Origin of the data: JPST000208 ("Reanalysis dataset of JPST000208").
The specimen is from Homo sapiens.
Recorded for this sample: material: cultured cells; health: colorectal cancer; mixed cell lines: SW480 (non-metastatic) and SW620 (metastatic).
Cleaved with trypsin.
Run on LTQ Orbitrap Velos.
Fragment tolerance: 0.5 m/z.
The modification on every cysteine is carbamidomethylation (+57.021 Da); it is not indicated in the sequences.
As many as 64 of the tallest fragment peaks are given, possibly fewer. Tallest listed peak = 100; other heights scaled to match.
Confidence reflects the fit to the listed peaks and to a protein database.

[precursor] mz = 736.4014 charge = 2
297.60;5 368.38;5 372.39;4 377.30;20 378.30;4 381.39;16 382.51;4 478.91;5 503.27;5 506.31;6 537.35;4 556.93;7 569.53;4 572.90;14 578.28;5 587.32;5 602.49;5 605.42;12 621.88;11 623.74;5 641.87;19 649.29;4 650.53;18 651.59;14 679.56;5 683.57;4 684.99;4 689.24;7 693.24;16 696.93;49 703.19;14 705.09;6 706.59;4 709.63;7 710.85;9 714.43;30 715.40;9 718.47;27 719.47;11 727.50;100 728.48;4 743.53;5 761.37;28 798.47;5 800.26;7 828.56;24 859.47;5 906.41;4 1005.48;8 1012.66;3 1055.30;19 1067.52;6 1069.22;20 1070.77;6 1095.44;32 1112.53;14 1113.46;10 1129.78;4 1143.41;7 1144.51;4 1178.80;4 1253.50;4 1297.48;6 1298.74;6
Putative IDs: {"ATGLGPVDRVETTR": 0.99}
Mods: none; Precursor mass error: +6.2 ppm; Intensity explained: 40%; Bond coverage: 7 of 13; Taxon: Homo sapiens; Order taken from the database: A1-T2, G5-D8, T12-R14
Peak identities:
297.60;5(none) 368.38;5(none) 372.39;4(none) 377.30;20(y3) 378.30;4(y3 13C) 381.39;16(none) 382.51;4(none) 478.91;5(none) 503.27;5(none) 506.31;6(y4) 537.35;4(none) 556.93;7(none) 569.53;4(none) 572.90;14(none) 578.28;5(b7-H2O) 587.32;5(y5-H2O) 602.49;5(none) 605.42;12(y5) 621.88;11(y11++) 623.74;5(none) 641.87;19(none) 649.29;4(none) 650.53;18(y12++) 651.59;14(none) 679.56;5(none) 683.57;4(none) 684.99;4(none) 689.24;7(none) 693.24;16(b8-H2O) 696.93;49(none) 703.19;14(none) 705.09;6(none) 706.59;4(none) 709.63;7(none) 710.85;9(none) 714.43;30(none) 715.40;9(none) 718.47;27(none) 719.47;11(none) 727.50;100(prec-H2O++) 728.48;4(none) 743.53;5(y6-H2O) 761.37;28(y6) 798.47;5(none) 800.26;7(none) 828.56;24(none) 859.47;5(y7-NH3) 906.41;4(none) 1005.48;8(none) 1012.66;3(none) 1055.30;19(none) 1067.52;6(none) 1069.22;20(none) 1070.77;6(none) 1095.44;32(b11) 1112.53;14(y10-NH3) 1113.46;10(y10-NH3 13C) 1129.78;4(y10) 1143.41;7(none) 1144.51;4(none) 1178.80;4(none) 1253.50;4(none) 1297.48;6(none) 1298.74;6(none)